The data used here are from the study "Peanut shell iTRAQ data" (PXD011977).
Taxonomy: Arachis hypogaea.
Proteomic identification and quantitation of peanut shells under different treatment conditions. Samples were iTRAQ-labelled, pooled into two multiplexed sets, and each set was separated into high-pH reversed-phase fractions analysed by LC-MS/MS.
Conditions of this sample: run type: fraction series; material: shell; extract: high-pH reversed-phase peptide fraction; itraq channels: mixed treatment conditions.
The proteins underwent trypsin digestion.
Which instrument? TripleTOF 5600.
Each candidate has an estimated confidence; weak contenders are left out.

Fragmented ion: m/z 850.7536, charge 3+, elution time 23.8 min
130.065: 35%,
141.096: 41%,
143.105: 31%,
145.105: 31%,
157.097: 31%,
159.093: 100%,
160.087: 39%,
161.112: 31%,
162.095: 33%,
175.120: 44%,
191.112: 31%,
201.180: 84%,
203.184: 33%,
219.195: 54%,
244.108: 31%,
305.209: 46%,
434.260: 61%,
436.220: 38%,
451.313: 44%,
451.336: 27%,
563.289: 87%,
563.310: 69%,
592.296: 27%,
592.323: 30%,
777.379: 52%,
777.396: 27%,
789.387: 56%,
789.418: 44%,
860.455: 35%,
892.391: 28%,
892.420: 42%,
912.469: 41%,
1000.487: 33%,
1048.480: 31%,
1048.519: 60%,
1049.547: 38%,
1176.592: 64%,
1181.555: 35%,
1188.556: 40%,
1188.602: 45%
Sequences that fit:
1) (+304.21)-EEPEAASLGWGAGVDNAGVSSSR, 90%
Modifications: an iTRAQ 8-plex tag on the N-terminus
Calculated monoisotopic mass: 2549.2301 Da
Precursor mass error: +3.5 ppm
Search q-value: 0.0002
Source protein: CAF17 C-terminal domain-containing protein (Ahy_B05g079077, A0A444Z8X5)
Residues whose order the peaks leave open: P3-E4, A5-G9, W10-A12, G13-V14, N16-A17, G18-V19
Interpreted peaks: {"imm W": 159.093, "y1": 175.120, "b1": 434.260, "y4": 436.220, "b2": 563.289, "y6": 592.296, "y8": 777.379, "b4": 789.387, "y9": 892.420, "b7-H2O": 1000.487, "y11": 1048.519, "b9": 1188.602}